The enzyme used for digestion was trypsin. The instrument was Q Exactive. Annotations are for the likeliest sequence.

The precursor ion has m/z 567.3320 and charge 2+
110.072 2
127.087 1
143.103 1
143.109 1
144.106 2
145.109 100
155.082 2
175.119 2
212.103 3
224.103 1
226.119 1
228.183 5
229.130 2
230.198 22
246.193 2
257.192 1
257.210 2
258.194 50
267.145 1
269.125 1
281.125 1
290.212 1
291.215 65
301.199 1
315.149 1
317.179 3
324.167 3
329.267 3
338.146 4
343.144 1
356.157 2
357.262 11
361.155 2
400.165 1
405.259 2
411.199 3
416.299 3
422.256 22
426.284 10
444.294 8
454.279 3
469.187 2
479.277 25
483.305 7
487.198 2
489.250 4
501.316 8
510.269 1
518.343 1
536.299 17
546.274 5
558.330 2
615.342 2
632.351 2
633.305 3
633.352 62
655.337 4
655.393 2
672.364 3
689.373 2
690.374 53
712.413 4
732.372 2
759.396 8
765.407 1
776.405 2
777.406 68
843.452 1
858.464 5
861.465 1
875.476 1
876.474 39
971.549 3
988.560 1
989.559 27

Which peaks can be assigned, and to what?
291.215 y1 | 422.256 y2 | 479.277 y3 | 536.299 y4 | 633.352 y5 | 317.179 y5++ | 690.374 y6 | 777.406 y7 | 876.474 y8 | 258.194 b1 | 357.262 b2 | 444.294 b3 | 501.316 b4 | 655.393 b6 | 712.413 b7 | 843.452 b8 | 759.396 y7-H2O | 858.464 y8-H2O | 426.284 b3-H2O | 483.305 b4-H2O | 230.198 a1 | 329.267 a2 | 416.299 a3 | 558.330 precursor-H2O++ | 127.087 int GP-CO | 155.082 int GP | 212.103 int GPG | 269.125 int GPGG | 343.144 int PGGM | 145.109 intact tag

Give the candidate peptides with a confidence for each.
(itraq4)-IVSGPGGMK(itraq4) (firm, 99%)

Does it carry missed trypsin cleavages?
None present.

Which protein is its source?
Lysozyme-like protein 6 (Lyzl6, Q9DA11), residues 116 to 124.